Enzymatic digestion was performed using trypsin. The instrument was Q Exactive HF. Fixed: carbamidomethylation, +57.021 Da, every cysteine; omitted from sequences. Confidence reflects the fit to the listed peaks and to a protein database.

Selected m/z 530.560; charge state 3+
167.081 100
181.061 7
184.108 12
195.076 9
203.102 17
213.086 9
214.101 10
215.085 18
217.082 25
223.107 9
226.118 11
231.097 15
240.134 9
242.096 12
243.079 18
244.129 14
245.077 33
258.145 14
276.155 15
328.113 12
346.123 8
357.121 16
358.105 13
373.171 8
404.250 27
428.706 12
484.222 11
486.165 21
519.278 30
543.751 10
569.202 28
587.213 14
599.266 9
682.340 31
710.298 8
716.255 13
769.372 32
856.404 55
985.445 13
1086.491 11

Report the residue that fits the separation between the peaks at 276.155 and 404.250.
Delta = 128.095; match: lysine (K) (residue mass 128.095).

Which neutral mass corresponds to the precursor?
Using (m/z − 1.00728) × 3, the mass is 1588.658 Da.

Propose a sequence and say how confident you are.
QMEETDSSYDKEK
Posterior probability: 0.99

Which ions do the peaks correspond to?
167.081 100 unassigned
181.061 7 unassigned
184.108 12 unassigned
195.076 9 unassigned
203.102 17 unassigned
213.086 9 unassigned
214.101 10 unassigned
215.085 18 unassigned
217.082 25 unassigned
223.107 9 unassigned
226.118 11 unassigned
231.097 15 unassigned
240.134 9 unassigned
242.096 12 b2-H2O
243.079 18 b2-NH3
244.129 14 unassigned
245.077 33 unassigned
258.145 14 y2-H2O
276.155 15 y2
328.113 12 ETD-H2O internal
346.123 8 ETD internal
357.121 16 unassigned
358.105 13 unassigned
373.171 8 DKE internal
404.250 27 y3
428.706 12 y7(2+)
484.222 11 unassigned
486.165 21 unassigned
519.278 30 y4
543.751 10 unassigned
569.202 28 unassigned
587.213 14 unassigned
599.266 9 unassigned
682.340 31 y5
710.298 8 unassigned
716.255 13 b6-H2O
769.372 32 y6
856.404 55 y7
985.445 13 unassigned
1086.491 11 unassigned

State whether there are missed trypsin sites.
Yes, 1: after K11.

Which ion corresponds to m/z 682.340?
Ion: y5. m/z: 682.340. Corresponds to the last 5 residues (YDKEK), charge 1+.

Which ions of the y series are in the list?
y2, y3, y4, y5, y6 and y7.